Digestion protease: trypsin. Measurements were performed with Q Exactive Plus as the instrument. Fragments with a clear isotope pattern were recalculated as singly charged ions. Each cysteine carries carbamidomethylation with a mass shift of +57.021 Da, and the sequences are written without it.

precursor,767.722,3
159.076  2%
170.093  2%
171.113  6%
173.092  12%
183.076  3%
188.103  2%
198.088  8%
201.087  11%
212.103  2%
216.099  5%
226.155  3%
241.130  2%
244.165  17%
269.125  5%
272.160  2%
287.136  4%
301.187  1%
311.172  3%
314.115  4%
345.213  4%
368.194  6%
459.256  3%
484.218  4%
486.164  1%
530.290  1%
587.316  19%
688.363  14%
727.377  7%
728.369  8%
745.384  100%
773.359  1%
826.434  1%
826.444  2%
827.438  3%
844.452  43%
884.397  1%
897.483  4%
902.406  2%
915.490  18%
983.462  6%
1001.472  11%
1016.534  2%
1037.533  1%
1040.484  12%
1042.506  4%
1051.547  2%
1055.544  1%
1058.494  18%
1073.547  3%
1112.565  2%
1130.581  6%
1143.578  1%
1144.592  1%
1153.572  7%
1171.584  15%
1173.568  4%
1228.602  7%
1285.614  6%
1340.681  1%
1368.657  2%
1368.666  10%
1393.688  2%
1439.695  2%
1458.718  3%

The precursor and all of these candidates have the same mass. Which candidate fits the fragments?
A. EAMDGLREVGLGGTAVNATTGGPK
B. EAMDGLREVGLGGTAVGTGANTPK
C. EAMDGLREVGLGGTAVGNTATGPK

B - EAMDGLREVGLGGTAVGTGANTPK. Matching the b and y ions to the spectrum gives 17 for A, 20 for B and 17 for C.

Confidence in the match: high
Ion assignments: [(244.17, "y2"), (345.21, "y3"), (459.26, "y4"), (530.29, "y5"), (587.32, "y6"), (688.36, "y7"), (745.38, "y8"), (844.45, "y9"), (915.49, "y10"), (1016.53, "y11"), (1073.55, "y12"), (1130.58, "y13"), (201.09, "b2"), (773.36, "b7"), (902.41, "b8"), (1001.47, "b9"), (1058.49, "b10"), (1171.58, "b11"), (1228.60, "b12"), (1285.61, "b13"), (226.16, "y2-H2O"), (727.38, "y8-H2O"), (826.44, "y9-H2O"), (897.48, "y10-H2O"), (1055.54, "y12-H2O"), (1112.57, "y13-H2O"), (183.08, "b2-H2O"), (314.12, "b3-H2O"), (486.16, "b5-H2O"), (884.40, "b8-H2O"), (983.46, "b9-H2O"), (1040.48, "b10-H2O"), (1153.57, "b11-H2O"), (1368.66, "b14-H2O"), (1439.70, "b15-H2O"), (173.09, "a2"), (1143.58, "a11"), (159.08, "int GT"), (171.11, "int GL"), (188.10, "int NT-CO"), (198.09, "int NT-H2O"), (216.10, "int NT"), (269.13, "int ANT-H2O"), (272.16, "int TAV"), (287.14, "int ANT")]